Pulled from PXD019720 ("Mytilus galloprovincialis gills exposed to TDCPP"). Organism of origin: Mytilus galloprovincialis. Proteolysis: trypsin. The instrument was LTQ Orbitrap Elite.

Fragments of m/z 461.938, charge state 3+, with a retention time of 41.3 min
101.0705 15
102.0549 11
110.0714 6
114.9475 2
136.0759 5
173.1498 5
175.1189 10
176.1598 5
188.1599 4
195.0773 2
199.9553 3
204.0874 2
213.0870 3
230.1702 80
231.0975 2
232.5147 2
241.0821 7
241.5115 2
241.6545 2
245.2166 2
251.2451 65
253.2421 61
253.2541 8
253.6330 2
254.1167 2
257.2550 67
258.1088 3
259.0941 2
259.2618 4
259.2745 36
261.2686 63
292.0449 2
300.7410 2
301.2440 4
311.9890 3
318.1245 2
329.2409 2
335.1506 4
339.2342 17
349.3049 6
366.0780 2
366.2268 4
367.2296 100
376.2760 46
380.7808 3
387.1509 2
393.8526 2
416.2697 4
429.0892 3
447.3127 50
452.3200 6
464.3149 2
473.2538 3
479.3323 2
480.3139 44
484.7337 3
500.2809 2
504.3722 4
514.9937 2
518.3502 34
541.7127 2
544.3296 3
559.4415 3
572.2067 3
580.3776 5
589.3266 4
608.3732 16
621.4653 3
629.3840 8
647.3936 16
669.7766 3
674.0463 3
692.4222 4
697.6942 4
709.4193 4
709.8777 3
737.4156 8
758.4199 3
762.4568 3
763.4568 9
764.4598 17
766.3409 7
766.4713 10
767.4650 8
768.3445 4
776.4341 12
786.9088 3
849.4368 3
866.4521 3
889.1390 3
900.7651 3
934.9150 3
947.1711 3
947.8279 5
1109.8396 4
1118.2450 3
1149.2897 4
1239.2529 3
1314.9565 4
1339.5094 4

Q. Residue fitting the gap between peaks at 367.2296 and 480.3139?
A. The gap equals 113.0843 and corresponds to leucine or isoleucine (L/I), which has a residue mass of 113.0841.

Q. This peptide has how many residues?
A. 8 amino acid residues.

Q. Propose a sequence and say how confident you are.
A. [+229.1629]-HIQEEAAK[+229.1629]
P(correct): 99%

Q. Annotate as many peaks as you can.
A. 101.0705 Q immonium, 102.0549 E immonium, 110.0714 H immonium, 230.1702 tag ion, 339.2342 a1, 367.2296 b1, 376.2760 y1, 387.1509 int QEE, 447.3127 y2, 452.3200 a2, 480.3139 b2, 518.3502 y3, 580.3776 a3, 608.3732 b3, 629.3840 y4-H2O, 647.3936 y4, 709.4193 a4, 737.4156 b4, 758.4199 y5-H2O, 776.4341 y5, 849.4368 b5-NH3, 866.4521 b5

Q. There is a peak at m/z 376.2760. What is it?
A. The identity of the m/z 376.2760 peak is y1: the last residue (K), charge 1+.

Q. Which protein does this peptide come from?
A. threonine--tRNA ligase (MGAL_10B042601, A0A8B6C556), residues 319 to 326.

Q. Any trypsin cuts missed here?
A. No missed sites.

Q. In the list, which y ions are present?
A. y1, y2, y3, y4 and y5.